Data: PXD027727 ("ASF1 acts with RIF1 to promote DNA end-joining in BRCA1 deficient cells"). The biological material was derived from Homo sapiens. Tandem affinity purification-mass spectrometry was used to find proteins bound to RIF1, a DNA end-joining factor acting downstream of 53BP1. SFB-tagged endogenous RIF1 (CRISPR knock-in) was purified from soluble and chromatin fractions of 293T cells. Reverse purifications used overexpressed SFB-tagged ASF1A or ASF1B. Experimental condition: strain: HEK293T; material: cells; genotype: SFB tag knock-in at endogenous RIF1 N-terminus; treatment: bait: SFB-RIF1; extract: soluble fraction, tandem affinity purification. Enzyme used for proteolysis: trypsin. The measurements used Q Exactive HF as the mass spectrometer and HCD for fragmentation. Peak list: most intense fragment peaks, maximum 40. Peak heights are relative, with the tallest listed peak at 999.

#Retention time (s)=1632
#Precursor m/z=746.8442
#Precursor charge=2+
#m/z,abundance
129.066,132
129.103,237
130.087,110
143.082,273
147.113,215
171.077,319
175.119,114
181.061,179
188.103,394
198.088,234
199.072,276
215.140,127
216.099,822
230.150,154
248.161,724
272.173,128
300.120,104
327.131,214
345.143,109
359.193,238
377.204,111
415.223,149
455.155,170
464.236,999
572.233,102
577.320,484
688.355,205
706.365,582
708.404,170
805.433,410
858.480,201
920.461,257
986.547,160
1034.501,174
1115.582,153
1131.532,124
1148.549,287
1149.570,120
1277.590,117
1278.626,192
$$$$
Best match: NTENNDVEISETK
Match probability: 0.99
Mods: none
Formula: C59H97N17O28
Calculated mass: 1491.6689 Da
Matched intensity: 72%
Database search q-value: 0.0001
Species: Homo sapiens
Precursor neutral mass: 1491.674 Da
Residues whose order the peaks leave open: N1-T2
Fragment ions: y1-H2O+ 129.103; y1-NH3+ 130.087; y1+ 147.113; a2+ 188.103; b2-H2O+ 198.088; b2-NH3+ 199.072; b2+ 216.099; y2-H2O+ 230.150; y2+ 248.161; b3-H2O+ 327.131; b3+ 345.143; y3-H2O+ 359.193; y3+ 377.204; y4+ 464.236; y5+ 577.320; y6-H2O+ 688.355; y6+ 706.365; y7+ 805.433; y8+ 920.461; y9+ 1034.501; y10+ 1148.549; y11+ 1277.590